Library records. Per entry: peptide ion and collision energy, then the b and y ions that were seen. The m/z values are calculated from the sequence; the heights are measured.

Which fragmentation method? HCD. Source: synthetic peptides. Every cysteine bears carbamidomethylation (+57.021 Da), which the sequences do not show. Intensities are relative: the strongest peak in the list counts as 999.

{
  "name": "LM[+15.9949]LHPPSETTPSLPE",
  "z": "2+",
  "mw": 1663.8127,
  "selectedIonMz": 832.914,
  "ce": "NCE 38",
  "peak_list": [[148.060, 23, "y1"], [245.113, 999, "y2"], [261.127, 37, "b2"], [358.197, 23, "y3"], [374.211, 22, "b3"], [396.707, 3, "b7 2+"], [461.229, 10, "b8 2+"], [511.270, 69, "b4"], [511.752, 7, "b9 2+"], [542.282, 10, "y5"], [562.276, 2, "b10 2+"], [608.323, 10, "b5"], [643.330, 1, "y6"], [792.407, 8, "b7"], [921.450, 22, "b8"], [1022.498, 17, "b9"], [1123.545, 23, "b10"], [1307.630, 10, "b12"], [1420.714, 6, "b13"]]
}

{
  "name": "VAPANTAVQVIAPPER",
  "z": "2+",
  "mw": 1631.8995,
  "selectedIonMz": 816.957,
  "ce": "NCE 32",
  "peak_list": [[171.113, 49, "b2"], [175.119, 89, "y1"], [268.166, 51, "b3"], [304.162, 17, "y2"], [401.214, 59, "y3"], [453.246, 18, "b5"], [498.267, 999, "y4"], [554.293, 167, "b6"], [569.304, 487, "y5"], [625.330, 44, "b7"], [682.388, 434, "y6"], [724.399, 29, "b8"], [731.904, 87, "y14 2+"], [767.423, 21, "y15 2+"], [781.457, 327, "y7"], [852.457, 45, "b9"], [909.515, 550, "y8"], [951.526, 25, "b10"], [1008.584, 472, "y9"], [1079.621, 345, "y10"], [1180.668, 224, "y11"], [1294.711, 210, "y12"], [1365.749, 87, "y13"], [1462.801, 75, "y14"]]
}

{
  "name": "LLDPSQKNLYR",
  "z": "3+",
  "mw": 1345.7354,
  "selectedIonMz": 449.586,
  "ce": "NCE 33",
  "peak_list": [[175.119, 152, "y1"], [227.175, 110, "b2"], [338.182, 47, "y2"], [342.202, 38, "b3"], [411.235, 16, "y6 2+"], [451.266, 35, "y3"], [454.751, 139, "y7 2+"], [503.277, 999, "y8 2+"], [560.791, 187, "y9 2+"], [565.309, 138, "y4"], [617.333, 91, "y10 2+"], [693.404, 99, "y5"], [821.463, 65, "y6"], [908.495, 89, "y7"]]
}

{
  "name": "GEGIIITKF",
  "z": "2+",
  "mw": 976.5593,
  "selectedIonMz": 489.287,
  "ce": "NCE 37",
  "peak_list": [[166.086, 236, "y1"], [187.071, 999, "b2"], [244.093, 863, "b3"], [294.181, 885, "y2"], [311.202, 21, "y5 2+"], [357.177, 209, "b4"], [395.229, 764, "y3"], [470.261, 58, "b5"], [508.313, 387, "y4"], [621.397, 403, "y5"], [791.503, 142, "y7"]]
}